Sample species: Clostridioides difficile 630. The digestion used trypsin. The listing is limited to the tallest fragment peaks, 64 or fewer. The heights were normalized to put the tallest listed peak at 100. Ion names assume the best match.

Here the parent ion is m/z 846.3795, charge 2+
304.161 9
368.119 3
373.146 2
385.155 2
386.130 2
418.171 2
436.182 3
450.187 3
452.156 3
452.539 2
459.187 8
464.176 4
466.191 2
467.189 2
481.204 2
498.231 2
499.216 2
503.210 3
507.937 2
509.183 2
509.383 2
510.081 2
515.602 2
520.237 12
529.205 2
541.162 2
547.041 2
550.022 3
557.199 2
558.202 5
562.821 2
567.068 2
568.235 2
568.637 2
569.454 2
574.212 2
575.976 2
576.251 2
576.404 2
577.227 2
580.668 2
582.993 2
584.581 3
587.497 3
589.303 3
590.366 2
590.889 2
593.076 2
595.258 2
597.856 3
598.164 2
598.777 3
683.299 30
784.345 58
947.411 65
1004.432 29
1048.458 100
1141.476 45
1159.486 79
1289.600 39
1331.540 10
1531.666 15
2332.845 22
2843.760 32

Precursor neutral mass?
Taking the proton mass 1.00728 off the m/z and then multiplying by 2 gives 1690.744 Da.

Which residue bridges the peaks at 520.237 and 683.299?
That is a gap of 163.062, so it matches tyrosine (Y) (residue mass 163.063).

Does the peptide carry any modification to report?
No, none to report.

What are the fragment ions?
304.161	y2+
386.130	b4-NH3+
498.231	b5-H2O+
499.216	b5-NH3+
503.210	y4-NH3+
520.237	y4+
683.299	y5+
784.345	y6+
947.411	y7+
1048.458	y8+
1159.486	y9-NH3+
1289.600	y10+

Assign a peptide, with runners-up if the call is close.
SNSNLQTYTYSEER
P(correct): 0.99

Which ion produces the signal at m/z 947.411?
At m/z 947.411: y7+, corresponding to the last 7 residues (YTYSEER), charge 1+.

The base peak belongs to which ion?
m/z 1048.458 corresponds to y8+, i.e. the last 8 residues (TYTYSEER), charge 1+.

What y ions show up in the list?
y2, y4, y5, y6, y7, y8 and y10.